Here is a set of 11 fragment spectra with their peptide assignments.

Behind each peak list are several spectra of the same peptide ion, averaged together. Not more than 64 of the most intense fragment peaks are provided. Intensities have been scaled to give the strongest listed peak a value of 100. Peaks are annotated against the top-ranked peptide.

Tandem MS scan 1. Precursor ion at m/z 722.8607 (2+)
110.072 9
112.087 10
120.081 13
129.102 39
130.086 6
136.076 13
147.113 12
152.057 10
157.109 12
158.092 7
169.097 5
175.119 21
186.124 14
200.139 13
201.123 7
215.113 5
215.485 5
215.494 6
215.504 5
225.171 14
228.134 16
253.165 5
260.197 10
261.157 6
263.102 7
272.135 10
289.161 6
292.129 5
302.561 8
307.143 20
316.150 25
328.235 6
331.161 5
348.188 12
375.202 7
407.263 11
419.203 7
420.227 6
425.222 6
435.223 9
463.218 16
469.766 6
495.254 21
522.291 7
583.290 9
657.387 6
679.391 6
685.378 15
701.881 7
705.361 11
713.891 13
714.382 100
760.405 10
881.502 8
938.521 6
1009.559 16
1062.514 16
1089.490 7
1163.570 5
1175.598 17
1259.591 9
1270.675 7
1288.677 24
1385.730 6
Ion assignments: 147.11: y1 +K, 307.14: y2 +C(cam), 420.23: y3 +I, 583.29: y4 +Y, 1089.49: y8, 1259.59: y10 +GI, 186.12: b2 +GK, 129.10: y1-H2O, 130.09: y1-NH3, 169.10: b2-NH3, 136.08: immonium Y
Candidate: GKGIDDLYYIC(cam)K [90%]
Calculated mass: 1443.7068 Da | Order taken from the database: G1-K2, G3-I4, D5-Y8

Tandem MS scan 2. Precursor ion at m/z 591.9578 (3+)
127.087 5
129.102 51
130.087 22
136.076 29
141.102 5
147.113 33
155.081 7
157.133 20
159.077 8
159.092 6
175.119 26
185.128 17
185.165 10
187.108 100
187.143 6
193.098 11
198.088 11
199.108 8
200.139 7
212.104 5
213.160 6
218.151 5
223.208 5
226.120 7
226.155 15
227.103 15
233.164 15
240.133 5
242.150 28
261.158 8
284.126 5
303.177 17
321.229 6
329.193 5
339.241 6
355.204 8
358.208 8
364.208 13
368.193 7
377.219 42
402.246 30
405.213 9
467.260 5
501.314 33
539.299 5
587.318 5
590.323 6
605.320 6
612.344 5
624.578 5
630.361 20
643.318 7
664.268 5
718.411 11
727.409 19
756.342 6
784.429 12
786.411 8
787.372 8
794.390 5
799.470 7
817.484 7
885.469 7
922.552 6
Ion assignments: 175.12: y1 +R, 303.18: y2 +Q, 402.25: y3 +V, 501.31: y4 +V, 630.36: y5 +E, 727.41: y6 +P, 364.21: y6++, 784.43: y7 +G, 885.47: y8 +T, 226.16: b2 +KP, 339.24: b3 +L, 612.34: y5-H2O, 355.20: y6-H2O++, 321.23: b3-H2O, 539.30: b4-H2O, 756.34: b6-H2O, 284.13: internal GPE, 159.09: immonium W
Candidate: KPLW(diox)C(cam)GDTGPEVVQR [99%]
Calculated mass: 1772.8516 Da | Protein match: GTP cyclohydrolase 1 type 2 homolog (ybgI, P0AFP6) | Order taken from the database: K1-P2, W4-D7

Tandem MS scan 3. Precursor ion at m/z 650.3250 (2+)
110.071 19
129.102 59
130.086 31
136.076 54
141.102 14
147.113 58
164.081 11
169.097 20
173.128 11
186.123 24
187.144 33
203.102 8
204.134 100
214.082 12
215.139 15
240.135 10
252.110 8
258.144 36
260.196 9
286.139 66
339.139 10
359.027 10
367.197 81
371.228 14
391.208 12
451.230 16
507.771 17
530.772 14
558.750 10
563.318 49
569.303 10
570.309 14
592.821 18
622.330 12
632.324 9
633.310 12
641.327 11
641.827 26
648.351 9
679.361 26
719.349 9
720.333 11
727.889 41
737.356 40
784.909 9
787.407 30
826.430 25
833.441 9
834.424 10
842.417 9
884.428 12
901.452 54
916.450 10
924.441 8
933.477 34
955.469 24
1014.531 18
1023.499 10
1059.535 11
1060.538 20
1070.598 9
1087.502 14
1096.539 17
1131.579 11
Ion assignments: 147.11: y1 +K, 679.36: y7, 826.43: y8 +F, 955.47: y9 +E, 129.10: y1-H2O, 130.09: y1-NH3, 214.08: b3-H2O, 641.33: prec-H2O++
Candidate: GSSIEFGTTSSVK [90%]
Calculated mass: 1298.6354 Da | Protein match: Acetate kinase EutQ (eutQ, P76555) | Order taken from the database: G1-I4, G7-V12

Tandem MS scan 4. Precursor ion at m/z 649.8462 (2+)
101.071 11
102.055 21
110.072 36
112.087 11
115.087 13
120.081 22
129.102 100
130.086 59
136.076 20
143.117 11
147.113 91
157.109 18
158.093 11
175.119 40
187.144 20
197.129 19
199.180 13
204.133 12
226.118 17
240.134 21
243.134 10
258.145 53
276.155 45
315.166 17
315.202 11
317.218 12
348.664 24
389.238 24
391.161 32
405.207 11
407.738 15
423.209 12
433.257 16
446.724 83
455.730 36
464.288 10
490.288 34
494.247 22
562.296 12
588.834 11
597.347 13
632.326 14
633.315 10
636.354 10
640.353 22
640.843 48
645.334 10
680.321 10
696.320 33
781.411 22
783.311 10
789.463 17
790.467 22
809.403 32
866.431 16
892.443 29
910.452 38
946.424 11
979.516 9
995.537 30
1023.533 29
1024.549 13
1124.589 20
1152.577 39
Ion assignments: 147.11: y1 +K, 276.16: y2 +E, 389.24: y3 +L, 490.29: y4 +T, 696.32: b5, 348.66: b5++, 809.40: b6 +I, 405.21: b6++, 910.45: b7 +T, 455.73: b7++, 1023.53: b8 +L, 1152.58: b9 +E, 129.10: y1-H2O, 130.09: y1-NH3, 258.15: y2-H2O, 892.44: b7-H2O, 446.72: b7-H2O++, 781.41: a6, 995.54: a8, 1124.59: a9, 640.84: prec-H2O++, 243.13: internal LE, 102.06: immonium E, 110.07: immonium H, 112.09: immonium R-NH3, 1024.55: b8 13C
Candidate: RHE(ox)AWITLEK [99%]
Calculated mass: 1297.6779 Da | Protein match: Small ribosomal subunit protein bS1 (rpsA, P0AG67) | Order taken from the database: R1-W5

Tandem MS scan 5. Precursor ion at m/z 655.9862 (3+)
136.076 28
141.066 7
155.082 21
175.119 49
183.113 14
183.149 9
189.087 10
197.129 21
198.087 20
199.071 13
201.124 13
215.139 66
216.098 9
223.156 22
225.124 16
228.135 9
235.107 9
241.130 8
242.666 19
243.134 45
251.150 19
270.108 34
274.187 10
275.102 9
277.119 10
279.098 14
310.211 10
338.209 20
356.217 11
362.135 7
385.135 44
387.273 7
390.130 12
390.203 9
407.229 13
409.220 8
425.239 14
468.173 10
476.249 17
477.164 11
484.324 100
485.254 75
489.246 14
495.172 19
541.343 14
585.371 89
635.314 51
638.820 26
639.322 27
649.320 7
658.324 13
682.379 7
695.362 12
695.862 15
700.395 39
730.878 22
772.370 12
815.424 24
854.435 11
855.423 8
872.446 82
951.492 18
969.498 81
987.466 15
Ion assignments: 175.12: y1 +R, 274.19: y2 +V, 387.27: y3 +I, 484.32: y4 +P, 242.67: y4++, 585.37: y5 +T, 700.40: y6 +D, 815.42: y7 +D, 872.45: y8 +G, 969.50: y9 +P, 485.25: y9++, 243.13: b2 +EL, 356.22: b3 +L, 854.44: y8-H2O, 855.42: y8-NH3, 951.49: y9-H2O, 476.25: y9-H2O++, 225.12: b2-H2O, 338.21: b3-H2O, 425.24: b4-H2O, 215.14: a2, 155.08: internal PG, 183.11: internal LS-H2O, 201.12: internal LS, 270.11: internal PGD, 279.10: internal YD, 310.21: internal PIV, 385.14: internal PGDD, 495.17: internal SQ(deam)YD, 136.08: immonium Y
Candidate: ELLSQ(deam)YDFPGDDTPIVR [99%]
Calculated mass: 1964.9367 Da | Order taken from the database: E1-L2, S4-F8

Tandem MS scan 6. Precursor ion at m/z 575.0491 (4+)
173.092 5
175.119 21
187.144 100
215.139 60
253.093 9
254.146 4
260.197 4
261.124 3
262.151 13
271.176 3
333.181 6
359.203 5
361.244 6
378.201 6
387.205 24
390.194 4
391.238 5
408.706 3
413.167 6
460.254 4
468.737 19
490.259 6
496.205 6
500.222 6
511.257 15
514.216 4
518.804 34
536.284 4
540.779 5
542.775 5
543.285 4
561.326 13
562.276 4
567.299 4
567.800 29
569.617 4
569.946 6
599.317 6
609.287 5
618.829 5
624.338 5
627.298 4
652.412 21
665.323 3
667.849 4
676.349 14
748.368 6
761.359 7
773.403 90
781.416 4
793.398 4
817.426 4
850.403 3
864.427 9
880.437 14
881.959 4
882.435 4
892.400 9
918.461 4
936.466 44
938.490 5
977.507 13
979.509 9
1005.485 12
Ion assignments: 175.12: y1 +R, 262.15: y2 +S, 542.78: y9++, 599.32: y10++ +I, 667.85: y11++ +H, 781.42: y14++ +GGL, 540.78: y20++++, 253.09: b2 +HD, 536.28: b5 +AVL, 665.32: b6 +E, 850.40: b9 +AGG, 543.29: y9++ 13C
Candidate: HDAVLEAGGLHIIGTERHESR [90%]
Calculated mass: 2296.1672 Da | Protein match: Protein translocase subunit SecA (secA, P10408) | Order taken from the database: A3-L5, I13-E19

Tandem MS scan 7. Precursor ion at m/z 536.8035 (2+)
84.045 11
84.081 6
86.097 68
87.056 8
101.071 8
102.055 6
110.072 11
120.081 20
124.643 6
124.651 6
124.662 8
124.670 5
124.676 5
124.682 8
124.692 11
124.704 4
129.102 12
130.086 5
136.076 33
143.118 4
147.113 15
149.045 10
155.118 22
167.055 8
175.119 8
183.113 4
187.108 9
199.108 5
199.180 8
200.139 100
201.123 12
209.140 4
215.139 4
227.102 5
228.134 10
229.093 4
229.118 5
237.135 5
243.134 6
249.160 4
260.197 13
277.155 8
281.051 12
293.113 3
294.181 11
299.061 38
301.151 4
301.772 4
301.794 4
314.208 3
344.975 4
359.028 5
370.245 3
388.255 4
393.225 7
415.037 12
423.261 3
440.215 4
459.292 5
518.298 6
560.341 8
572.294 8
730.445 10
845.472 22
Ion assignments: 147.11: y1 +K, 260.20: y2 +L, 388.26: y3 +Q, 459.29: y4 +A, 560.34: y5 +T, 730.45: y7 +GL, 845.47: y8 +D, 228.13: b2 +(cam)-GI, 129.10: y1-H2O, 130.09: y1-NH3, 370.25: y3-H2O, 87.06: a1, 200.14: a2, 301.15: internal TAQ, 84.05: immonium Q-NH3, 84.08: immonium K-NH3, 86.10: immonium L/I, 101.07: immonium Q
Candidate: (cam)-GIDGLTAQLK [99%]
Calculated mass: 1071.5924 Da | Protein match: Intermembrane phospholipid transport system binding protein MlaC (mlaC, P0ADV7) | Order taken from the database: G1-I2, G4-L5

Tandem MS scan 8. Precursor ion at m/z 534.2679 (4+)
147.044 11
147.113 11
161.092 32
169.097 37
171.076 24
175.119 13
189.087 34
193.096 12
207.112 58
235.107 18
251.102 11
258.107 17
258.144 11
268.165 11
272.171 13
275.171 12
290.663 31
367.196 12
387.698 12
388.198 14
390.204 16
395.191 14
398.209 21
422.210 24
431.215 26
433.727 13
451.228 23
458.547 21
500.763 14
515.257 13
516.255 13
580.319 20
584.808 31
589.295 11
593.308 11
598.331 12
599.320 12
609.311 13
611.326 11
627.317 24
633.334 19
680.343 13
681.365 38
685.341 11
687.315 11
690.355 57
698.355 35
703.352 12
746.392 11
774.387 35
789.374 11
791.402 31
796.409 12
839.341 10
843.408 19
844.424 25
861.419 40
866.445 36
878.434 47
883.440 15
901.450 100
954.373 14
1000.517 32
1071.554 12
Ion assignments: 147.11: y1 +K, 275.17: y2 +Q, 598.33: y5 +SVH, 235.11: b2 +YA, 703.35: b7, 774.39: b8 +A, 387.70: b8++, 861.42: b9 +S, 431.22: b9++, 515.26: b11++ +PA, 593.31: b13++ +VG, 258.14: y2-NH3, 580.32: y5-H2O, 290.66: y5-H2O++, 685.34: b7-H2O, 843.41: b9-H2O, 422.21: b9-H2O++, 207.11: a2, 746.39: a8, 268.17: internal PAV
Candidate: YAGRPASASPAVGY(cam)MSVHQK [90%]
Calculated mass: 2133.0426 Da | Protein match: 2-oxoglutarate dehydrogenase E1 component (sucA, P0AFG3) | Order taken from the database: Y1-A2, G3-S7, P10-A11, V12-G13, Y14-M15, S16-H18

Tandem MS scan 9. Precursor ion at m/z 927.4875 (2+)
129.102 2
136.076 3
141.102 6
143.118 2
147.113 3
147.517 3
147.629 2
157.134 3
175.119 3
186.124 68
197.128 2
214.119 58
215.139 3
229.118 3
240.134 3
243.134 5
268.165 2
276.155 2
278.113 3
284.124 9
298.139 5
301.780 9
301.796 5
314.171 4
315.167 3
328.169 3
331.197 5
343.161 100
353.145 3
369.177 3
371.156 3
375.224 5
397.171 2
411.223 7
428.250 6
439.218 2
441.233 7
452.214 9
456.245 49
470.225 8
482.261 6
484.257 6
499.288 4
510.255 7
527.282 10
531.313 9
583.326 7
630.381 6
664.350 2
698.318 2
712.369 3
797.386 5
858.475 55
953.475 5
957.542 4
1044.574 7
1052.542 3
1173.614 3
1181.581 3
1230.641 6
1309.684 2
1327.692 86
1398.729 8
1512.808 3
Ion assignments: 147.11: y1 +K, 276.16: y2 +E, 375.22: y3 +V, 531.31: y5 +GV, 630.38: y6 +V, 858.48: y8 +PM, 957.54: y9 +V, 1044.57: y10 +S, 1173.61: y11 +E, 1230.64: y12 +G, 1327.69: y13 +P, 664.35: y13++, 1398.73: y14 +A, 214.12: b2 +(cam)-GV, 343.16: b3 +E, 456.25: b4 +L, 527.28: b5 +A, 129.10: y1-H2O, 1309.68: y13-H2O, 186.12: a2, 315.17: a3, 428.25: a4, 499.29: a5, 197.13: internal VP, 215.14: internal EL-CO, 229.12: internal VE, 243.13: internal EL, 284.12: internal PGE, 314.17: internal ELA, 328.17: internal VPM, 371.16: internal PGES, 411.22: internal ELAP, 470.23: internal PGESV, 484.26: internal PMVGV, 583.33: internal PMVGVV
Candidate: (cam)-GVELAPGESVPMVGVVEK [98%]
Calculated mass: 1852.9605 Da | Protein match: UTP--glucose-1-phosphate uridylyltransferase (galU, P0AEP3) | Order taken from the database: G1-V2, P11-M12, G14-V15

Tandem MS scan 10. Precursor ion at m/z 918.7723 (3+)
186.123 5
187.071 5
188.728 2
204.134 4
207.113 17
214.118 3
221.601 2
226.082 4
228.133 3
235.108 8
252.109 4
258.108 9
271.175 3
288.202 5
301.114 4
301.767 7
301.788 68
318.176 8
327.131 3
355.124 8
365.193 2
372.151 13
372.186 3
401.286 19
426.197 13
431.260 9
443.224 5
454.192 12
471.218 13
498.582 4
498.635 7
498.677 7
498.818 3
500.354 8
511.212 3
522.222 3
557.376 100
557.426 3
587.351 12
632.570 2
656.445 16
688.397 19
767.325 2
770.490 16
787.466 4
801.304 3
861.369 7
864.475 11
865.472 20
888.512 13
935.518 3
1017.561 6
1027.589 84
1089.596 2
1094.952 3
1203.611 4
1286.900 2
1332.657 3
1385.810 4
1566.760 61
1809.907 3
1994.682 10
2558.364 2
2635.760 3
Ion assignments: 204.13: y2 +GK, 318.18: y3 +N, 431.26: y4 +I, 587.35: y6 +GV, 688.40: y7 +T, 787.47: y8 +V, 888.51: y9 +T, 1017.56: y10 +E, 1203.61: y12 +DA, 1332.66: y13 +E, 1566.76: y15 +AY, 186.12: y2-H2O
Candidate: H(ph)EAWITLEKAYEDAETVTGVINGK [90%]
Calculated mass: 2753.2949 Da | Protein match: Small ribosomal subunit protein bS1 (rpsA, P0AG67) | Order taken from the database: H1-K9, A10-Y11, D13-A14, G19-V20, G23-K24

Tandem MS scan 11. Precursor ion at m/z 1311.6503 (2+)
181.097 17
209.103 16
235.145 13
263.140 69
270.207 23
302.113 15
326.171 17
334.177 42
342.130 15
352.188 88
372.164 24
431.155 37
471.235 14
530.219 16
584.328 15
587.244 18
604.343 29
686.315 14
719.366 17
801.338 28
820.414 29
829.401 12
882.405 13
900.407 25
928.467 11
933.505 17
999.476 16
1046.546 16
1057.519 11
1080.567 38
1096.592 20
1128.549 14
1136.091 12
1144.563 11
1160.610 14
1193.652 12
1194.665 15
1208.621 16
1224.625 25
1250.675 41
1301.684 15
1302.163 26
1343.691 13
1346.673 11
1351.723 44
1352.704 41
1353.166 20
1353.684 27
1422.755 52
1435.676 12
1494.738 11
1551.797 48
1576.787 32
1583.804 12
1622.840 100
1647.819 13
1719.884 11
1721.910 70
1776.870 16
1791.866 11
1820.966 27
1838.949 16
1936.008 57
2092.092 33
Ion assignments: 604.34: y5, 719.37: y6 +D, 820.41: y7 +T, 933.51: y8 +L, 1352.70: y12, 302.11: b2 +WD, 431.16: b3 +E, 530.22: b4 +V, 587.24: b5 +G, 686.32: b6 +V, 801.34: b7 +D, 900.41: b8 +V, 999.48: b9 +V, 882.41: b8-H2O
Candidate: WDEVGVDVVAEATGLF(deam)LTDETARK [98%]
Calculated mass: 2621.2861 Da | Protein match: Glyceraldehyde-3-phosphate dehydrogenase A (gapA, P0A9B2) | Order taken from the database: W1-D2, A10-A12, T13-F16, E20-K24

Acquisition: The analysed material came from Escherichia coli. Fragmentation used: HCD.